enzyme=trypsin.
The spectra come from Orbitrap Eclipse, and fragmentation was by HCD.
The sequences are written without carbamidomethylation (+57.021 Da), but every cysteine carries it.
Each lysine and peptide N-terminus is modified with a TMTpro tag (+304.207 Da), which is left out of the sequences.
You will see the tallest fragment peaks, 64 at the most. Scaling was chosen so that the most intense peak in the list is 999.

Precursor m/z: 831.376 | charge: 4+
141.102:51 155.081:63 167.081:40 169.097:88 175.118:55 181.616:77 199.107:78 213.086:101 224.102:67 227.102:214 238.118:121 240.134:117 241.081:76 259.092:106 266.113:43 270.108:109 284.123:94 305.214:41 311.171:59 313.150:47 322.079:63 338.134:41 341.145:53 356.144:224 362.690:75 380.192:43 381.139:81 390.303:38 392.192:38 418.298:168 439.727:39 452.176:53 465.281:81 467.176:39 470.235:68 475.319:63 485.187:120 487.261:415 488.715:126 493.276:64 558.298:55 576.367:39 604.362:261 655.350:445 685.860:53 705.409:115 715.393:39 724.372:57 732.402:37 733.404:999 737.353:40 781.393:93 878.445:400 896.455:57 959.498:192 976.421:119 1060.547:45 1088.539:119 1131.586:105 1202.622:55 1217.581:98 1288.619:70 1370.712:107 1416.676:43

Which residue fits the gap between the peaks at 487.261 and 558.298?
The distance between the peaks is 71.037, which fits the residue mass of alanine (A), 71.037.

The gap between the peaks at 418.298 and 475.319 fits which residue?
Between the peaks lies a gap of 57.021, matching glycine (G), for which the residue mass is 57.021.

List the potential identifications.
* LGEEPEEEAQGPDAPAAAS(ph)LPGS(ph)PAPSQR 0.99

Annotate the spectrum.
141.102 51 AP-CO internal
155.081 63 GP internal
167.081 40 unknown
169.097 88 AP internal
175.118 55 y(1)
181.616 77 unknown
199.107 78 EP-CO internal
213.086 101 PD internal
224.102 67 unknown
227.102 214 EP internal
238.118 121 unknown
240.134 117 APA internal
241.081 76 EE-H2O internal
259.092 106 EE internal
266.113 43 unknown
270.108 109 GPD internal
284.123 94 PDA internal
305.214 41 tag ion
311.171 59 APAA internal
313.150 47 PSQ internal
322.079 63 PGS(ph) internal
338.134 41 EEP-H2O internal
341.145 53 GPDA internal
356.144 224 EEP internal
362.690 75 y(7)-H3PO4(2+)
380.192 43 unknown
381.139 81 unknown
390.303 38 a(1)
392.192 38 unknown
418.298 168 b(1)
439.727 39 y(9)-H3PO4(2+)
452.176 53 unknown
465.281 81 unknown
467.176 39 unknown
470.235 68 y(4)-NH3
475.319 63 b(2)
485.187 120 EEPE internal
487.261 415 y(4)
488.715 126 y(9)(2+)
493.276 64 unknown
558.298 55 y(5)
576.367 39 a(3)
604.362 261 b(3)
655.350 445 y(6)
685.860 53 unknown
705.409 115 a(4)
715.393 39 b(4)-H2O
724.372 57 y(7)-H3PO4
732.402 37 unknown
733.404 999 b(4)
737.353 40 unknown
781.393 93 y(8)-H3PO4
878.445 400 y(9)-H3PO4
896.455 57 unknown
959.498 192 b(6)
976.421 119 y(9)
1060.547 45 a(7)
1088.539 119 b(7)
1131.586 105 unknown
1202.622 55 unknown
1217.581 98 b(8)
1288.619 70 b(9)
1370.712 107 unknown
1416.676 43 b(10)